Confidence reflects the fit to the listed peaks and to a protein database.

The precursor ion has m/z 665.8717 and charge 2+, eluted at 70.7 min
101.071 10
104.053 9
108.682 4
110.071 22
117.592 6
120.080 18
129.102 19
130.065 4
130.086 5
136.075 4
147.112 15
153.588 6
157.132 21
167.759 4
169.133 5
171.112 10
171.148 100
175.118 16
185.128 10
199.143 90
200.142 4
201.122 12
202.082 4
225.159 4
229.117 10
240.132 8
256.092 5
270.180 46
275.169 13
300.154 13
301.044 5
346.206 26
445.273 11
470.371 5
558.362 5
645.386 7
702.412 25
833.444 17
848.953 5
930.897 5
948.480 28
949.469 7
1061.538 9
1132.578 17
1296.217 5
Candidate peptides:
1. VVALDMGSLVAGAK - 99%
PTMs: none | Molecular formula: C58H103N15O18S | Calculated monoisotopic mass: 1329.7326 Da | Backbone bonds with an ion: 11 of 13 | Source protein: Chaperone protein ClpB (clpB, A0A0K2GCG7) | Neutral mass: 1329.729 Da
Peak labels:
mz,ion
104.05,imm. M
129.10,y1-H2O
130.09,y1-NH3
147.11,y1
157.13,int AL-CO
171.11,int VA
171.15,a2
185.13,int AL
199.14,b2
201.12,y2-NH3
229.12,int LD
270.18,b3
275.17,y3
300.15,int ALD
346.21,y4
445.27,y5
558.36,y6
645.39,y7
702.41,y8
833.44,y9
948.48,y10

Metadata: Sampled organism(s): Nitrospira moscoviensis. Recorded for this sample: run type: fraction series; strain: M-1; genome: NZ_CP011801.1; material: cells; medium: NOB mineral salts medium with nitrite; setting: membrane bioreactor, steady state; extract: soluble protein fraction, high pH reversed-phase fractionated; fraction: high pH fraction 8. Digest: trypsin. Mass spectrometer used: Q Exactive.